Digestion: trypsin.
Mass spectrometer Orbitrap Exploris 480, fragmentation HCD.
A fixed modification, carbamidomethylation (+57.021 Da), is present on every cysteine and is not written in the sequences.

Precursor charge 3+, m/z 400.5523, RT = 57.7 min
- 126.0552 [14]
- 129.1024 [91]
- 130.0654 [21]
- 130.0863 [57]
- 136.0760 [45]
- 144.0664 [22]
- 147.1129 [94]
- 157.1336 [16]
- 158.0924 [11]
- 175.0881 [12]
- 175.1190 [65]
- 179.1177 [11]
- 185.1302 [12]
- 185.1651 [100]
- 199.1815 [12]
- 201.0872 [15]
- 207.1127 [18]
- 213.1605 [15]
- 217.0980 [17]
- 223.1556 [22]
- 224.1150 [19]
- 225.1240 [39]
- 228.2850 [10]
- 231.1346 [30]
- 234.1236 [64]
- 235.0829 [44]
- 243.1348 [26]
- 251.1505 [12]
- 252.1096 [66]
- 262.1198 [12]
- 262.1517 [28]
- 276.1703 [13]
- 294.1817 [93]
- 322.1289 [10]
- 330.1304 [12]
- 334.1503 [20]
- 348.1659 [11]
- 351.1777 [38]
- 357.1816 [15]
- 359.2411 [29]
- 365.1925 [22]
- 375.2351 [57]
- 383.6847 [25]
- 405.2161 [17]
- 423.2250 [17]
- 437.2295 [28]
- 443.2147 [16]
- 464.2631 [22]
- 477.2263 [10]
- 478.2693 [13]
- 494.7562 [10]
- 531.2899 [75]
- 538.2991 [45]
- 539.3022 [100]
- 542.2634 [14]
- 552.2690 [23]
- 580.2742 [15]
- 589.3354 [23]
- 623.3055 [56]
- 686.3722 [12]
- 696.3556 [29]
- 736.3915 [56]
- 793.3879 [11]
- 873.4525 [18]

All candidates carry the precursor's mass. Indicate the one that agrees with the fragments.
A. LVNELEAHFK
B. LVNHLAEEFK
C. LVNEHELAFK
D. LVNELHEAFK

B = LVNHLAEEFK. Matched b and y ions stand at 5 for A, 10 for B, 5 for C and 5 for D.

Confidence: 99%
Peak identities: 147.11 -> y1; 294.18 -> y2; 423.23 -> y3; 552.27 -> y4; 623.31 -> y5; 736.39 -> y6; 873.45 -> y7; 437.23 -> y7++; 213.16 -> b2; 464.26 -> b4; 129.10 -> y1-H2O; 130.09 -> y1-NH3; 276.17 -> y2-H2O; 405.22 -> y3-H2O; 185.17 -> a2; 330.13 -> int AEE; 351.18 -> int VNH; 365.19 -> int NHL; 443.21 -> int LAEE